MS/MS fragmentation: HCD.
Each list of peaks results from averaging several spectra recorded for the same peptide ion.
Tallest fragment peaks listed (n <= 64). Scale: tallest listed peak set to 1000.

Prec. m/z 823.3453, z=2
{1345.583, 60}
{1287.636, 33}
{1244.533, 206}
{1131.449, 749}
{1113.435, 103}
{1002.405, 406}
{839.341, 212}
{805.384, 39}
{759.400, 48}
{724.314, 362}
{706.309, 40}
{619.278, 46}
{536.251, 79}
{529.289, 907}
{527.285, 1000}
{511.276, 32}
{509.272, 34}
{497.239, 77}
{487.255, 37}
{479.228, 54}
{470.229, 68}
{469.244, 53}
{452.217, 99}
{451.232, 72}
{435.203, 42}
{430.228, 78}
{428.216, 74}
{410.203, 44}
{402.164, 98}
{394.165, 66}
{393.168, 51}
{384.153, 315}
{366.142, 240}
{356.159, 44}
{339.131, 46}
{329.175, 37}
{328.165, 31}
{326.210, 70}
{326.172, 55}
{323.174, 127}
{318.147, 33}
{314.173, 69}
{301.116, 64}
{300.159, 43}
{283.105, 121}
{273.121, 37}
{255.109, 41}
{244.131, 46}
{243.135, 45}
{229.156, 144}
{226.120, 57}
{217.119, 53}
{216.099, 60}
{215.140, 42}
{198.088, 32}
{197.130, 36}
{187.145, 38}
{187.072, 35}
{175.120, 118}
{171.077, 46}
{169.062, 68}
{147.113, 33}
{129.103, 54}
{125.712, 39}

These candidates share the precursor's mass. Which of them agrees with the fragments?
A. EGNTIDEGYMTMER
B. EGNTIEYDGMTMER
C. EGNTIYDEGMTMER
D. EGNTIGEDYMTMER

Answer: B, EGNTIEYDGMTMER.

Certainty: almost certain
Annotation: y9 1131.45; y8 1002.41; y6 724.31; b4-H2O 384.15; y7 839.34; y10 1244.53; b3-H2O 283.11; y1 175.12; y9-H2O 1113.44; b4 402.16; y4 536.25; b5-H2O 497.24; b2-H2O 169.06; b3 301.12; internal NT 216.10; y11 1345.58; internal IE 243.14; y3 435.20; internal TI 215.14; y6-H2O 706.31; internal TI-CO 187.15; a3 273.12; internal TI-H2O 197.13; b2 187.07; internal NT-H2O 198.09